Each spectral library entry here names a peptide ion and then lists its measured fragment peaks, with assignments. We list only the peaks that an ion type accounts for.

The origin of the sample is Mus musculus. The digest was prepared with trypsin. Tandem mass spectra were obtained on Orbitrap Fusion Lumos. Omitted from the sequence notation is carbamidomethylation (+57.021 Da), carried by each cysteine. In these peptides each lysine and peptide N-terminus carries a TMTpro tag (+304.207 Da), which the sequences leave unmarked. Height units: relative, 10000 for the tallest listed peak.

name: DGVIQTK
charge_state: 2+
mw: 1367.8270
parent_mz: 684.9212
peak_list:
  305.21: 7186  # cleaved tag
  420.24: 7852  # b1
  449.27: 1280  # a2
  451.32: 7629  # y1
  477.26: 4747  # b2
  548.34: 6671  # a3
  552.37: 3748  # y2
  576.33: 10000  # b3
  661.42: 2951  # a4
  663.40: 1523  # y3-NH3
  680.42: 3121  # y3
  689.41: 6864  # b4
  793.51: 1981  # y4
  817.47: 3634  # b5
  949.60: 2305  # y6
Confidence: confident, 99%

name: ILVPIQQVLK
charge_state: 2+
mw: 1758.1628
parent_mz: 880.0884
peak_list:
  197.13: 428  # VP internal
  257.12: 786  # QQ internal
  305.21: 3538  # cleaved tag
  339.20: 1169  # PIQ internal
  356.19: 433  # QQV internal
  390.30: 3582  # a1
  418.30: 10000  # b1
  451.32: 4692  # y1
  467.26: 1681  # PIQQ internal
  503.39: 559  # a2
  531.38: 9048  # b2
  564.40: 2698  # y2
  565.36: 402  # y7++
  566.33: 1160  # PIQQV internal
  602.46: 1378  # a3
  630.45: 6045  # b3
  663.47: 1437  # y3
  679.41: 382  # PIQQVL internal
  791.53: 858  # y4
  840.59: 501  # b5
  902.56: 388  # y5-NH3
  919.59: 753  # y5
  1096.70: 445  # b7
  1129.72: 3264  # y7
Confidence: confident, 99%